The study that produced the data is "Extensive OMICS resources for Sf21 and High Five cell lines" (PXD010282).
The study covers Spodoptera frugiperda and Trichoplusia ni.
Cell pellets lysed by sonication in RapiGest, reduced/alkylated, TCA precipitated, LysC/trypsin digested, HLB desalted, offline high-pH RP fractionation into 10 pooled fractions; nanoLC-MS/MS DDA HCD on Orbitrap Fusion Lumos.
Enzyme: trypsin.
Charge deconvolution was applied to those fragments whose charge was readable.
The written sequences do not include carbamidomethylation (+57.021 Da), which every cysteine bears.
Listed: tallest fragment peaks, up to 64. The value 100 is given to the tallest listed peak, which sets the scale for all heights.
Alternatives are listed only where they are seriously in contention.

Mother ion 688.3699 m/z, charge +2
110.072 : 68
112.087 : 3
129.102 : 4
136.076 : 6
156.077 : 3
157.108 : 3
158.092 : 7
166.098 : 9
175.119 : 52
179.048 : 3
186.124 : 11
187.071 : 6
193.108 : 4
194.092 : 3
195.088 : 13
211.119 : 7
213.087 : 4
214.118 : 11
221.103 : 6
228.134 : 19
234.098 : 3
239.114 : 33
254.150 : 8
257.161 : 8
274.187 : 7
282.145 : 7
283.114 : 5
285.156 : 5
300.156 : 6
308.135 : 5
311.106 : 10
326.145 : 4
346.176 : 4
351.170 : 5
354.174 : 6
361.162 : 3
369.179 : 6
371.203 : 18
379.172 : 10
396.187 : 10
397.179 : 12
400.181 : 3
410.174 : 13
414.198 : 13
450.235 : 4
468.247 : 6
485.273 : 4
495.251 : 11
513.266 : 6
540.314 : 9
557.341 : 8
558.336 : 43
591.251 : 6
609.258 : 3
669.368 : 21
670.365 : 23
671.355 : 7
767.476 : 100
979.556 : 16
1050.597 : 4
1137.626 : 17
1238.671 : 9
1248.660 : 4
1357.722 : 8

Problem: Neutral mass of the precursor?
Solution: The expression (m/z − 1.00728) × 2 evaluates to 1374.725 Da.

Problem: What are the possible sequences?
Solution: HTSAPDPIPATIR
Probability correct: 99%

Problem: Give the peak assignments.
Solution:
m/z 110.07: Imm-H
m/z 112.09: Imm-R-NH3
m/z 157.11: y1-H2O
m/z 158.09: y1-NH3
m/z 175.12: y1
m/z 211.12: a2
m/z 213.09: internal PD
m/z 221.10: b2-H2O
m/z 239.11: b2
m/z 308.14: b3-H2O
m/z 326.15: b3
m/z 379.17: b4-H2O
m/z 397.18: b4
m/z 540.31: y5-NH3
m/z 557.34: y5
m/z 591.25: b6-H2O
m/z 609.26: b6
m/z 767.48: y7
m/z 979.56: y9
m/z 1050.60: y10
m/z 1137.63: y11
m/z 1238.67: y12

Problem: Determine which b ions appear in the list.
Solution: b2, b3, b4 and b6.

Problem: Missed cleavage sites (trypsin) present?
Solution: No missed cleavages.